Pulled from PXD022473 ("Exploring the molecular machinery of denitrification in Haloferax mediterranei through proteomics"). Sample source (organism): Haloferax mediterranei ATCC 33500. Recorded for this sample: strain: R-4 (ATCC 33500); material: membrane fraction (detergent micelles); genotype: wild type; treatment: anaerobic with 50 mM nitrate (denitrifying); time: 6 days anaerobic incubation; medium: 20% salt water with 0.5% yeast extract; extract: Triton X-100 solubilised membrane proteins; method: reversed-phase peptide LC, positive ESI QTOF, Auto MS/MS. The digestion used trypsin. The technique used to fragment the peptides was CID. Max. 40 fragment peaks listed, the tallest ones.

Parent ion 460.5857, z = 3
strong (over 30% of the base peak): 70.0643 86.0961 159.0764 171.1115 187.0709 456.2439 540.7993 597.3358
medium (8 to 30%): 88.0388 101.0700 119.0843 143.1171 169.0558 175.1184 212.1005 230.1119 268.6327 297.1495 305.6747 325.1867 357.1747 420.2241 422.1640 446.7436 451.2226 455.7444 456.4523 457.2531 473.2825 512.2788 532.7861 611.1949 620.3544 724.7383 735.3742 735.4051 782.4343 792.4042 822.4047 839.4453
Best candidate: DAIGIAGTAHNALR
Confidence: confident
Theoretical neutral mass: 1378.7317 Da
Organism: Haloferax mediterranei
Measured neutral mass: 1378.735 Da
What each peak is:
- immonium L/I, 86.10
- a1, 88.04
- int(IG-CO), 143.12
- a2, 159.08
- int(IG), 171.11
- y1, 175.12
- b2, 187.07
- int(AGT-H2O), 212.10
- int(AGT), 230.11
- y5^2+, 305.67
- b4, 357.17
- y8^2+, 420.22
- y9-H2O^2+, 446.74
- y9^2+, 455.74
- y4, 473.28
- y10^2+, 512.28
- y11^2+, 540.80
- y12^2+, 597.34
- y7, 782.43
- y8, 839.45